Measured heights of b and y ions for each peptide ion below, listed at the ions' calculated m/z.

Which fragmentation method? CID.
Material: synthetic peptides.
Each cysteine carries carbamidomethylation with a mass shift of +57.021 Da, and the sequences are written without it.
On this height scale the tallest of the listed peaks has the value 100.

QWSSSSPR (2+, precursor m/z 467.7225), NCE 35
175.1190;13 (y1),
267.1375;2 (y5++),
272.1717;100 (y2),
310.6536;12 (y6++),
315.1452;29 (b2),
359.2037;76 (y3),
402.1772;7 (b3),
403.6932;5 (y7++),
446.2358;74 (y4),
489.2092;3 (b4),
533.2678;42 (y5),
576.2413;4 (b5),
620.2998;89 (y6),
663.2733;2 (b6),
760.3260;3 (b7),
806.3792;2 (y7)

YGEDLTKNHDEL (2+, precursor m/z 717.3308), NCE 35
221.0921;3 (b2),
261.1445;1 (y2),
350.1347;8 (b3),
376.1714;2 (y3),
378.1878;1 (y6++),
404.1978;1 (b7++),
428.7116;1 (y7++),
461.2193;1 (b8++),
465.1616;14 (b4),
485.2536;2 (y8++),
513.2303;10 (y4),
529.7487;9 (b9++),
542.7671;11 (y9++),
578.2457;15 (b5),
587.2622;74 (b10++),
607.2884;9 (y10++),
627.2733;15 (y5),
635.7991;20 (y11++),
651.7835;100 (b11++),
679.2933;5 (b6),
755.3682;12 (y6),
807.3883;5 (b7),
856.4159;28 (y7),
921.4312;4 (b8),
969.5000;14 (y8),
1058.4901;12 (b9),
1084.5270;8 (y9),
1173.5171;10 (b10),
1213.5696;1 (y10),
1270.5909;1 (y11),
1302.5597;1 (b11)

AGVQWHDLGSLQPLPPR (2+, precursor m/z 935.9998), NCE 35
272.1717;1 (y2),
356.1928;2 (b4),
369.2245;69 (y3),
454.2247;1 (b8++),
454.2716;1 (y8++),
482.3085;3 (y4),
526.2514;2 (b10++),
539.3244;1 (y10++),
542.2722;12 (b5),
579.3613;81 (y5),
582.7935;1 (b11++),
665.3673;11 (y12++),
679.3311;33 (b6),
695.3491;1 (b13++),
707.4199;45 (y6),
758.4070;22 (y13++),
794.3580;40 (b7),
800.4175;3 (b15++),
820.5040;16 (y7),
822.4363;16 (y14++),
871.9705;8 (y15++),
900.4812;7 (y16++),
907.4421;77 (b8),
907.5359;77 (y8),
964.4636;100 (b9),
964.5574;100 (y9),
1051.4956;10 (b10),
1077.6415;57 (y10),
1164.5796;22 (b11),
1192.6685;84 (y11),
1292.6382;72 (b12),
1329.7274;78 (y12),
1389.6909;2 (b13),
1502.7750;88 (b14),
1515.8066;27 (y13),
1599.8278;3 (b15),
1643.8652;1 (y14),
1696.8806;1 (b16)

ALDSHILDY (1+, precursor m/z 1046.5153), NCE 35
297.1081;1 (y2),
300.1554;1 (b3),
387.1874;1 (b4),
410.1922;1 (y3),
523.2762;1 (y4),
524.2463;30 (b5),
637.3304;100 (b6),
660.3351;6 (y5),
747.3672;12 (y6),
750.4145;58 (b7),
862.3941;5 (y7),
865.4414;100 (b8),
975.4782;1 (y8)

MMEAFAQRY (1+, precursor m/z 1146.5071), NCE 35
338.1823;1 (y2),
392.1308;2 (b3),
463.1679;5 (b4),
466.2408;2 (y3),
537.2780;4 (y4),
610.2364;5 (b5),
681.2735;5 (b6),
684.3464;5 (y5),
755.3835;100 (y6),
809.3320;4 (b7),
884.4261;5 (y7),
965.4332;36 (b8),
1015.4666;2 (y8)

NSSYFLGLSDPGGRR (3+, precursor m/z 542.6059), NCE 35
166.1137;1 (y2++),
175.1190;3 (y1),
202.0822;10 (b2),
223.1351;1 (y4++),
271.6615;49 (y5++),
289.1143;2 (b3),
329.1750;2 (y6++),
331.2201;1 (y2),
372.6910;5 (y7++),
388.2415;1 (y3),
429.2330;4 (y8++),
445.2630;1 (y4),
452.1776;2 (b4),
457.7438;14 (y9++),
514.2858;17 (y10++),
542.3157;1 (y5),
587.8200;28 (y11++),
599.2460;1 (b5),
657.3427;1 (y6),
669.3517;53 (y12++),
712.8677;100 (y13++),
726.3493;1 (b14++),
744.3748;1 (y7),
756.3837;20 (y14++),
769.3515;1 (b7),
857.4588;1 (y8),
882.4356;1 (b8),
914.4802;1 (y9),
969.4677;1 (b9),
1027.5643;1 (y10),
1084.4945;2 (b10)

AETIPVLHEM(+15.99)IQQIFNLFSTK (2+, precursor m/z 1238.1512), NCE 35
415.2187;9 (b4),
482.2609;32 (y4),
512.2715;8 (b5),
569.2841;8 (b10++),
595.3450;20 (y5),
611.3399;20 (b6),
613.3324;3 (y10++),
689.8554;4 (b12++),
709.3879;37 (y6),
724.4240;14 (b7),
743.3922;6 (y12++),
753.8847;20 (b13++),
810.4267;21 (b14++),
856.4564;76 (y7),
861.4828;26 (b8),
876.4429;20 (y14++),
932.9849;54 (y15++),
940.9824;7 (b16++),
969.5404;33 (y8),
982.5192;46 (y16++),
990.5255;45 (b9),
997.5244;27 (b17++),
1031.0455;100 (y17++),
1097.5990;32 (y9),
1137.5609;39 (b10),
1138.1115;39 (y19++),
1202.6327;10 (y20++),
1225.6576;15 (y10),
1250.6449;5 (b11),
1338.7416;20 (y11),
1378.7035;25 (b12),
1485.7770;23 (y12),
1506.7621;11 (b13),
1614.8196;42 (y13),
1619.8462;34 (b14),
1751.8785;73 (y14),
1766.9146;24 (b15),
1864.9625;34 (y15),
1994.0415;16 (b17)